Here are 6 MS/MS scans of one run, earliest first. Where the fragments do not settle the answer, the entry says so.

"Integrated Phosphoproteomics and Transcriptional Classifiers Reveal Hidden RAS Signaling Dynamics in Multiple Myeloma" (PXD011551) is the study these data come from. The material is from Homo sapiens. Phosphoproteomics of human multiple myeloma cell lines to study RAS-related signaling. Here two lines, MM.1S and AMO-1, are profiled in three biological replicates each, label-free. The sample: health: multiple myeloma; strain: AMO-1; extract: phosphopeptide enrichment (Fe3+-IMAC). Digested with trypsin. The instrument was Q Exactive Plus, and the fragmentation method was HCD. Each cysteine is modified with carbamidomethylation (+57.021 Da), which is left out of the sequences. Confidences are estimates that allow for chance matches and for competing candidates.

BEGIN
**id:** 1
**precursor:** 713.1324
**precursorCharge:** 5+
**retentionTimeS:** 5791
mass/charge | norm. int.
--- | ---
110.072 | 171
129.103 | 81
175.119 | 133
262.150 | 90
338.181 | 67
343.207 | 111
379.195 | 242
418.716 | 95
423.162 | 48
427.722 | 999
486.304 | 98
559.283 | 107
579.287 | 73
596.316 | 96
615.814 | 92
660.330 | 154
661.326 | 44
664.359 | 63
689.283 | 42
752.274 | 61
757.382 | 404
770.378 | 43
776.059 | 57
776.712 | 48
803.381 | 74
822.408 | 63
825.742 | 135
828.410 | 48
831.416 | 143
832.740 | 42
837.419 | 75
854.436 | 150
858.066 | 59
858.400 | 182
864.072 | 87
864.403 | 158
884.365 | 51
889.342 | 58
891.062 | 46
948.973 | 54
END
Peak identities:
ion	m/z
y1+ +R	175.119
y3+ +PA	343.207
y5+ +SE	559.283
y6+ +T	660.330
y7+ +P	757.382
y7++	379.195
y8+ +P	854.436
y8++	427.722
y8-H2O++	418.716
b5-H3PO4+	596.316
b7-H3PO4+	822.408
imm(H)	110.072
Rank 1: QERLS[Phospho]PEVAPPAHRRPDHSGGS[Phospho]PSPPTSEPAR picked at isotope +2
Certainty: weak, 45%
Other possibilities: QERLS[Phospho]PEVAPPAHRRPDHSGGSPS[Phospho]PPTSEPAR picked at isotope +2 (very weak, 25%); QERLS[Phospho]PEVAPPAHRRPDHS[Phospho]GGSPSPPTSEPAR picked at isotope +2 (very weak, 10%)

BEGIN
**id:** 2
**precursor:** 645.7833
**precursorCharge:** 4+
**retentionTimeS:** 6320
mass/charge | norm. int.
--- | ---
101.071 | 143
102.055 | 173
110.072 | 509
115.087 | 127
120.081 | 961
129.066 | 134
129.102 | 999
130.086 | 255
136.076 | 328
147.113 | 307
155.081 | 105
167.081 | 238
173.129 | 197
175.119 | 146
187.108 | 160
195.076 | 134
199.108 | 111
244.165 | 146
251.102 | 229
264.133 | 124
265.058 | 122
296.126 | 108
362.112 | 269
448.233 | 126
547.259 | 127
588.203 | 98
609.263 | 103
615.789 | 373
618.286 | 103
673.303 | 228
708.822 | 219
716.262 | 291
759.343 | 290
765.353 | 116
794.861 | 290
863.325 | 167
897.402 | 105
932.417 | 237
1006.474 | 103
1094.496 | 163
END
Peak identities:
ion	m/z
y1+ +K	147.113
y8+	1006.474
y9++ +S	547.259
y10++ +H	615.789
y11++ +D	673.303
y12++ +A	708.822
y13++ +T	759.343
y14++ +A	794.861
y17++ +AGF	932.417
b2+ +GA	129.066
b7+	716.262
y1-H2O+	129.102
y1-NH3+	130.086
b7-H3PO4+	618.286
a2+	101.071
PS[Phospho] internal	265.058
PPS[Phospho] internal	362.112
PPS[Phospho]PE internal	588.203
imm(E)	102.055
imm(H)	110.072
imm(F)	120.081
Rank 1: GAPPS[Phospho]PEAGFATADHSSQERETEK picked at isotope +1
Certainty: strong, 90%
Other possibilities: none close

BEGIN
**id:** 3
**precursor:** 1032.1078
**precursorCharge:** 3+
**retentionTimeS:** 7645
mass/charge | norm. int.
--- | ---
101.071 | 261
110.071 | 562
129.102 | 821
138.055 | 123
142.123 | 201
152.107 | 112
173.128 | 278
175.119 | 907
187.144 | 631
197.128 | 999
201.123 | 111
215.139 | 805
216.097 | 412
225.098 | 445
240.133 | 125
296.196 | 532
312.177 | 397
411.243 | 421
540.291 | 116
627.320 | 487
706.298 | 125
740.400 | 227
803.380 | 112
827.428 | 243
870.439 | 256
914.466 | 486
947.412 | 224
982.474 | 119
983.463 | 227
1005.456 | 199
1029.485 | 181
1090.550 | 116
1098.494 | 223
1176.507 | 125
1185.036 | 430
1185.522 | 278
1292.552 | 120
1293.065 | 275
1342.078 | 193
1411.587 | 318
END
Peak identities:
ion	m/z
y1+ +R	175.119
y2+ +H	312.177
y3+ +V	411.243
y4+ +E	540.291
y5+ +S	627.320
y6+ +L	740.400
y7+ +S	827.428
y8+ +S	914.466
y9+ +D	1029.485
b2+ +LT	215.139
b2-H2O+	197.128
b3-H2O+	296.196
b9-H2O+	870.439
b24-H3PO4++	1293.065
a2+	187.144
TV-CO internal	173.128
TV internal	201.123
SQ internal	216.097
imm(Q)	101.071
imm(H)	110.071
Rank 1: LTVSQGNTSVQQDKS[Phospho]DES[Phospho]DSSLSEVHR picked at isotope +1
Certainty: very weak, 30%
Other possibilities: LTVSQGNTS[Phospho]VQQDKS[Phospho]DESDSSLSEVHR picked at isotope +1 (very weak, 15%); LTVSQGNTS[Phospho]VQQDKSDES[Phospho]DSSLSEVHR picked at isotope +1 (very weak, 15%); LTVSQGNT[Phospho]SVQQDKS[Phospho]DESDSSLSEVHR picked at isotope +1 (very weak, 5%)

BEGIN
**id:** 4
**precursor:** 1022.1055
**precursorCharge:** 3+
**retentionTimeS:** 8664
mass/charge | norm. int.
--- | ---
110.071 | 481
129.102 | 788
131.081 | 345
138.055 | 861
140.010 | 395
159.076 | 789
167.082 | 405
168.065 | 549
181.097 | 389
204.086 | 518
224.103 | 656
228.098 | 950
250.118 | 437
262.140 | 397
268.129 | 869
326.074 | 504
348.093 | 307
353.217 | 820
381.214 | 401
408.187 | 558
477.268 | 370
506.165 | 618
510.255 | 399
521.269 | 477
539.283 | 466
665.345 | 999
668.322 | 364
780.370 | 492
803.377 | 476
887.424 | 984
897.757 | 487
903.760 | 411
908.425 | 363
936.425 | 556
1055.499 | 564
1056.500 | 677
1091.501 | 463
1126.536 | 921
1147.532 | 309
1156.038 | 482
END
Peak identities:
ion	m/z
y2+ +DK	262.140
y4+ +SK	477.268
y6+ +ST	665.345
y7+ +D	780.370
y8+ +Q	908.425
y9+ +F	1055.499
y10+ +A	1126.536
y14++	803.377
y16++ +PA	887.424
b2+ +SA	159.076
b3+ +S[Phospho]	326.074
y1-H2O+	129.102
b3-H3PO4+	228.098
b5-H2O+	506.165
b6-H3PO4+	539.283
b7-H3PO4+	668.322
a2+	131.081
imm(H)	110.071
y9+ isotope	1056.500
Rank 1: SAS[Phospho]PTIEAQGTS[Phospho]PAHDNIAFQDSTSKDK picked at isotope +1
Certainty: moderate, 75%
Other possibilities: SAS[Phospho]PTIEAQGT[Phospho]SPAHDNIAFQDSTSKDK picked at isotope +1 (very weak, 10%)

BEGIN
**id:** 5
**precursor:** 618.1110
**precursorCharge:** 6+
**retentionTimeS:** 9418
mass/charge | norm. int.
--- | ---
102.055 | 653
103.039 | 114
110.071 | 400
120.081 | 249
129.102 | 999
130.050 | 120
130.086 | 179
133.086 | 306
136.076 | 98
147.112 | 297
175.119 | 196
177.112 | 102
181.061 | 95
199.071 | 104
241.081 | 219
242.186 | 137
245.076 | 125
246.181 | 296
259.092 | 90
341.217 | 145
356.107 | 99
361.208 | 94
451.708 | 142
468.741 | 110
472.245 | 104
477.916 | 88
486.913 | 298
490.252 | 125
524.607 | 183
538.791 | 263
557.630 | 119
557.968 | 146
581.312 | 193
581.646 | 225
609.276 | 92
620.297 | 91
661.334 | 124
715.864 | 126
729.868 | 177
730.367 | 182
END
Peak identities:
ion	m/z
y1+ +K	147.112
y2+ +V	246.181
y3+ +D	361.208
y4+ +E	490.252
b2+ +LK	242.186
b9++	468.741
b13++	661.334
b14++ +H	729.868
b14+++	486.913
b15+++ +L	524.607
b16+++ +V	557.630
b17+++ +A	581.312
y1-H2O+	129.102
y1-NH3+	130.086
imm(E)	102.055
imm(H)	110.071
b16+++ isotope	557.968
b17+++ isotope	581.646
b14++ isotope	730.367
Rank 1: LKCGSGPVHISGQHLVAVEEDAES[Phospho]EDEEEEDVK picked at isotope +2
Certainty: strong, 85%
Other possibilities: none close

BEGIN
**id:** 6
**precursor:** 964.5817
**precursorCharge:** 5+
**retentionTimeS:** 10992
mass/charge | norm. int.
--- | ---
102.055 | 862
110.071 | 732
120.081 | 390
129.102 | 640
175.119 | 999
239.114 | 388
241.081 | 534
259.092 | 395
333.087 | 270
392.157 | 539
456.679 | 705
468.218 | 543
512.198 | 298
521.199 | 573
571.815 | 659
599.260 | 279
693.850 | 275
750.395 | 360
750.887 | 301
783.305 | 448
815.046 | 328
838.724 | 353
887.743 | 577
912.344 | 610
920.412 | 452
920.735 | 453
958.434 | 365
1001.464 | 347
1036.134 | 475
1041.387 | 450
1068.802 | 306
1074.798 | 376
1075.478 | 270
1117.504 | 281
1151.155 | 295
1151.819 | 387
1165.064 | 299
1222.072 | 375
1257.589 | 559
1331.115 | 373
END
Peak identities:
ion	m/z
y1+ +R	175.119
y9++	571.815
y11++ +ED	693.850
y12++ +I	750.395
y16++	1001.464
y22+++	920.412
y26+++	1068.802
b2+ +HT	239.114
b4+ +TQ	468.218
b5+ +M	599.260
y20-H3PO4++	1222.072
y21-H3PO4++	1257.589
y22-H3PO4++	1331.115
b7-H3PO4+	783.305
b7-H3PO4++	392.157
b8-H3PO4+	912.344
b8-H3PO4++	456.679
b9-H3PO4+	1041.387
b9-H3PO4++	521.199
EE-H2O internal	241.081
EE internal	259.092
DGC internal	333.087
imm(E)	102.055
imm(H)	110.071
imm(F)	120.081
Rank 1: HTTQMS[Phospho]DEEEDDDGCDLFADS[Phospho]EKEEEDIEDIEENTRPKR picked at isotope +2
Certainty: strong, 90%
Other possibilities: none close